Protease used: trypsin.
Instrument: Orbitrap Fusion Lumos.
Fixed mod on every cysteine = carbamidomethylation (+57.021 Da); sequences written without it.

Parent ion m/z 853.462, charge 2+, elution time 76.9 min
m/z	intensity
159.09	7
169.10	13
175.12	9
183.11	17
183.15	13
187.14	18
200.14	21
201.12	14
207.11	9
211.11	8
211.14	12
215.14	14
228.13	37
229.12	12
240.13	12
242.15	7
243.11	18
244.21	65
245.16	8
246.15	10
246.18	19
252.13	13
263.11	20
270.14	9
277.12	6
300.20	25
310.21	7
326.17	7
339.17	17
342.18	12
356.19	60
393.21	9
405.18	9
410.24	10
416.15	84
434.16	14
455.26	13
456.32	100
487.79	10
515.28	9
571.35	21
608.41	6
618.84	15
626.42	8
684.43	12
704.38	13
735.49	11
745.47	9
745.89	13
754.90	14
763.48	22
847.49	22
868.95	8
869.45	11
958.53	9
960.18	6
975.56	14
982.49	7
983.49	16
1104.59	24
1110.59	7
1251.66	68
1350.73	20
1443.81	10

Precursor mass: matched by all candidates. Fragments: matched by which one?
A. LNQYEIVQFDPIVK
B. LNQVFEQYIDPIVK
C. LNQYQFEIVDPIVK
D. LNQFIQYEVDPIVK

B
Matches (b and y ions) = 6 for A, 11 for B, 6 for C and 6 for D.

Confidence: 99%
Matched peaks:
* 456.32 = y4
* 1251.66 = y10
* 356.19 = b3
* 228.13 = b2
* 1104.59 = y9
* 847.49 = y7
* 200.14 = a2
* 571.35 = y5
* 1350.73 = y11
* 246.18 = y2
* 243.11 = internal NQ
* 339.17 = b3-17
* 201.12 = internal ID-28
* 183.15 = internal PI-28
* 455.26 = b4
* 684.43 = y6
* 211.14 = internal PI
* 229.12 = internal ID
* 342.18 = internal NQV
* 405.18 = internal FEQ
* 958.53 = y8-17
* 211.11 = b2-17
* 326.17 = internal IDP
* 310.21 = internal PIV
* 277.12 = internal FE